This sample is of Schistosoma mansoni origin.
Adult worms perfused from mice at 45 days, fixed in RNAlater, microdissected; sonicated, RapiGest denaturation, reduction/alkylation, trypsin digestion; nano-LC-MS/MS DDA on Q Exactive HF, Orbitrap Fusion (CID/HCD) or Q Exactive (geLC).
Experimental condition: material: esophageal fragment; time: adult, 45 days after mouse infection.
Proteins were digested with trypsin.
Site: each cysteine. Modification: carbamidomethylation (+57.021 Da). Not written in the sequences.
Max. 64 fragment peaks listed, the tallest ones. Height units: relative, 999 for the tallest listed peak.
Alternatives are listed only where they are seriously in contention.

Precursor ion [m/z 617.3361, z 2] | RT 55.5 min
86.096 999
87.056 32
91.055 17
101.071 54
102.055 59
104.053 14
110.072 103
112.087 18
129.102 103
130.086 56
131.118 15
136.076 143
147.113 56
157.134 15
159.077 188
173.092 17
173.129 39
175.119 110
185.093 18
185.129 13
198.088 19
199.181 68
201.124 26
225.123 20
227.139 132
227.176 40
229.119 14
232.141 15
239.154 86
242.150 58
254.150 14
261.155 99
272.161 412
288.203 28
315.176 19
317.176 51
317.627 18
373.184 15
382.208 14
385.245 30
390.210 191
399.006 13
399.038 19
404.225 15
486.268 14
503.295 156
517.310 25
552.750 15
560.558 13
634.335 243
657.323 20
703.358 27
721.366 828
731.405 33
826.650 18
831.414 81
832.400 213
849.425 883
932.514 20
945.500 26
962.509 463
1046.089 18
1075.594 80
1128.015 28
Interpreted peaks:
y1: 175.119
y2: 232.141
y4: 390.210
y5: 503.295
y6: 634.335
y7: 721.366
y8: 849.425
y9: 962.509
y10: 1075.594
b2: 159.077
b3: 272.161
b4: 385.245
y3-H2O: 315.176
y4-NH3: 373.184
y5-NH3: 486.268
y7-H2O: 703.358
y8-H2O: 831.414
y8-NH3: 832.400
b3-H2O: 254.150
internal AL-CO: 157.134
internal AL: 185.129
internal LL-CO: 199.181
internal LL: 227.176
internal LQ: 242.150
imm. L/I: 86.096
imm. Q: 101.071
imm. M: 104.053
imm. R-NH3: 112.087
Best hit: SALLQSMLGTGR (firm)
Elemental formula: C51H92N16O17S
Calculated mass: 1232.6547 Da
Bond coverage: 9 of 11
Residues the ladder does not order: S1-A2, G9-T10